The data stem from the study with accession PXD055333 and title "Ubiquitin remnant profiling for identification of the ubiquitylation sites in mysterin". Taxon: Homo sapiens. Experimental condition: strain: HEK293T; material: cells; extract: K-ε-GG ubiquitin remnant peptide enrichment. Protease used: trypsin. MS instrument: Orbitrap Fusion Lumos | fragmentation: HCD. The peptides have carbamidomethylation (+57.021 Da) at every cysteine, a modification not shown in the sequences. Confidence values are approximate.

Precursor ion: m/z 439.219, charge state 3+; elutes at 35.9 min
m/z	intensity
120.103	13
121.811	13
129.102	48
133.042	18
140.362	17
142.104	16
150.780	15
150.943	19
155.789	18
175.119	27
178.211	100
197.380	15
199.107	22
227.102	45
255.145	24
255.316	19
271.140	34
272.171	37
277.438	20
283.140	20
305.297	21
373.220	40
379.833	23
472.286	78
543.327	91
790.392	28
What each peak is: 175.119 = y(1) +R, 272.171 = y(2) +P, 373.220 = y(3) +T, 472.286 = y(4) +V, 543.327 = y(5) +A, 790.392 = y(7) +SC, 255.145 = y(2)-NH3, 283.140 = b(2)-NH3, 199.107 = int. TP, 227.102 = int. PE, 133.042 = imm C(cam)
Hits:
1) GK[+114.0429]PESCAVTPR, probability 99%
Elemental formula: C53H90N18O19S
Calculated monoisotopic mass: 1314.6350 Da
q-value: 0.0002
Protein: Activating signal cointegrator 1 complex subunit 3 (ASCC3, Q8N3C0)
Precursor neutral mass: 1314.635 Da
Order taken from the database: G1-E4, S5-C6